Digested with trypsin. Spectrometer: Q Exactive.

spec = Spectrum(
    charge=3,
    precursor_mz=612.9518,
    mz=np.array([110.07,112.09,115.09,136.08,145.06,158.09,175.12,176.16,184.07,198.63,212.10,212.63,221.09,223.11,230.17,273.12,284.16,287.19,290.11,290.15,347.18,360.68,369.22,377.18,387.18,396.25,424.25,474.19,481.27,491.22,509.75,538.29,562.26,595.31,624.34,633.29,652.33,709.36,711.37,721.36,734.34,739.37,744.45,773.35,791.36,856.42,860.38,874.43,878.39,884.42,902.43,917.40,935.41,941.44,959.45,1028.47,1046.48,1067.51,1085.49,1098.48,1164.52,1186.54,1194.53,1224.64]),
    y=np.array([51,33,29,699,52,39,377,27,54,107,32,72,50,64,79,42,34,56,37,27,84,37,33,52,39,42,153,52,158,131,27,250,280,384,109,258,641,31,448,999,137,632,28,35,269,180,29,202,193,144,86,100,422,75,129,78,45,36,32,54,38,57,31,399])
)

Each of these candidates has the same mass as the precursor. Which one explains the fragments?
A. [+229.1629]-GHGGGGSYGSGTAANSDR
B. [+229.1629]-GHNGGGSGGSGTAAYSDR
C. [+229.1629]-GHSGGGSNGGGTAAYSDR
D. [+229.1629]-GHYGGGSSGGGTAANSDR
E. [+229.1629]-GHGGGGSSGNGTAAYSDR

Candidate A. Counting the matched b and y ions gives 22 for A, 10 for B, 6 for C, 12 for D and 12 for E.

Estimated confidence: high
Annotated peaks: 110.07 = imm(H), 112.09 = imm(R-NH3), 136.08 = imm(Y), 145.06 = internal-GS, 158.09 = y1-NH3, 175.12 = y1, 212.63 = b2(2+), 221.09 = internal-YG, 230.17 = intact tag, 273.12 = y2-NH3, 287.19 = b1, 290.15 = y2, 377.18 = y3, 387.18 = y8-H2O(2+), 396.25 = a2, 424.25 = b2, 474.19 = y4-NH3, 481.27 = b3, 491.22 = y4, 538.29 = b4, 562.26 = y5, 595.31 = b5, 624.34 = a6, 633.29 = y6, 652.33 = b6, 711.37 = a7, 721.36 = b7-H2O, 734.34 = y7, 739.37 = b7, 773.35 = y8-H2O, 791.36 = y8, 860.38 = y9-H2O, 874.43 = a8, 878.39 = y9, 884.42 = b8-H2O, 902.43 = b8, 917.40 = y10-H2O, 935.41 = y10, 941.44 = b9-H2O, 959.45 = b9, 1028.47 = b10-H2O, 1046.48 = b10, 1085.49 = b11-H2O, 1098.48 = y11, 1186.54 = b12-H2O